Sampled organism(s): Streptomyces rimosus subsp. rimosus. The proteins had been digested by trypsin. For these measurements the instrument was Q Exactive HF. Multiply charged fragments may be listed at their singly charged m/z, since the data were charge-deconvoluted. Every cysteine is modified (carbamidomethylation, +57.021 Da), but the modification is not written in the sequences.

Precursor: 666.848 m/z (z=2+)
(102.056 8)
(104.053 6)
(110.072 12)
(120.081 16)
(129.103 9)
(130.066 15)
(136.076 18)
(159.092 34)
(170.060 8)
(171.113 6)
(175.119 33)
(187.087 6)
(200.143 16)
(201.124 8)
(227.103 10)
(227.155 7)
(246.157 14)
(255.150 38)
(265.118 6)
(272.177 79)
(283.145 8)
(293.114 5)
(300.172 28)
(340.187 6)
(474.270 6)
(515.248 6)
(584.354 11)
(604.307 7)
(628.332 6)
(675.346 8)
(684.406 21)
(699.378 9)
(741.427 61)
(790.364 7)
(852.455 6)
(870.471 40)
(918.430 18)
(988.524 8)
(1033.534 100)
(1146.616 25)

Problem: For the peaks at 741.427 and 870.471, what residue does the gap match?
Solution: Gap of 129.044 observed, consistent with residue mass 129.043 for glutamate (E).

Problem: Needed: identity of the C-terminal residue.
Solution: R, that is, arginine.

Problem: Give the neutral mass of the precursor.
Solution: First m/z − 1.00728, then × 2: 1331.681 Da.

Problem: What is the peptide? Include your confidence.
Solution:
#1 WLYEGPLALDR (prob. 0.99)

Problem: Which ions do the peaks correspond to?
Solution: 102.056 Imm-E; 136.076 Imm-Y; 159.092 Imm-W; 175.119 y1; 265.118 int YE-CO; 272.177 a2; 293.114 int YE; 300.172 b2; 474.270 y4; 684.406 y6; 741.427 y7; 852.455 y8-H2O; 870.471 y8; 1033.534 y9; 1146.616 y10

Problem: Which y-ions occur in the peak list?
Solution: y1, y4, y6, y7, y8, y9 and y10.

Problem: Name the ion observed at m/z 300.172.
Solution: The peak at m/z 300.172 is the ion b2, which here means the first 2 residues (WL), charge 1+.